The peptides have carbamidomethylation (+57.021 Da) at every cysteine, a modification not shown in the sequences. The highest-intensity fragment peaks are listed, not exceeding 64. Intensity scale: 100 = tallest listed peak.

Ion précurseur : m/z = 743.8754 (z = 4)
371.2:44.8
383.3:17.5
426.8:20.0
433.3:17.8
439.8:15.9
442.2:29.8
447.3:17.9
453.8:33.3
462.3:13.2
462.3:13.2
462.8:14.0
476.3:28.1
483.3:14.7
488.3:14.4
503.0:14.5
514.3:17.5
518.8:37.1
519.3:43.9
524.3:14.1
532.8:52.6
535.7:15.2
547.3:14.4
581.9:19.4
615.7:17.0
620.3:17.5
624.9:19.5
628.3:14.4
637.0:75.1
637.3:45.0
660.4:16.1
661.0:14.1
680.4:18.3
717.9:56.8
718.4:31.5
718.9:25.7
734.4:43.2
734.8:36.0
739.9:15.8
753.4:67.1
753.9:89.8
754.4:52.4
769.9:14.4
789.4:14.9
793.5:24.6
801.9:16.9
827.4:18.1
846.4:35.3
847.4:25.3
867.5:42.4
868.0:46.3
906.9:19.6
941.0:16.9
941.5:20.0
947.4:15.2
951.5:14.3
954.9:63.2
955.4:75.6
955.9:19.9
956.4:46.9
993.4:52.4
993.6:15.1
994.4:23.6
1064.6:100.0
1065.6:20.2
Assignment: (pyro)-QGGAKRVIISAPSADAPMFVM(ox)GVNHEKY
Match confidence: 0.99
Mods: cyclisation to pyroglutamate on the N-terminus and oxidation on M21; Chemical formula: C131H206N36O39S2; Precursor mass error: +1.4 ppm; Intensity explained: 43%; Species: Homo sapiens
Interpreted peaks:
  789.4 y6
  846.4 y7
  993.4 y8
  620.3 y10++
  734.4 y12++
  769.9 y13++
  827.4 y14++
  955.4 y17++
  637.0 y17+++
  680.4 b7
  793.5 b8
  453.8 b9++
  1064.6 b11
  532.8 b11++
  624.9 b13++
  660.4 b14++
  717.9 b15++
  753.4 b16++
  801.9 b17++
  867.5 b18++
  941.0 b19++
  1065.6 b11 isotope

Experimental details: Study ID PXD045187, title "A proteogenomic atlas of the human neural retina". The sample was sourced from Homo sapiens. Proteogenomic atlas of the healthy human neural retina, combining long-read RNA sequencing, whole-genome sequencing and shotgun proteomics to find novel transcript and protein isoforms. Neural retina from three donors without visual impairment was digested with several proteases to maximise coverage and searched against a custom database of predicted novel open reading frames. Enzyme: chymotrypsin. Note that the instrument was timsTOF Pro 2. Fragments were measured at unit resolution, so match them within 0.5 m/z.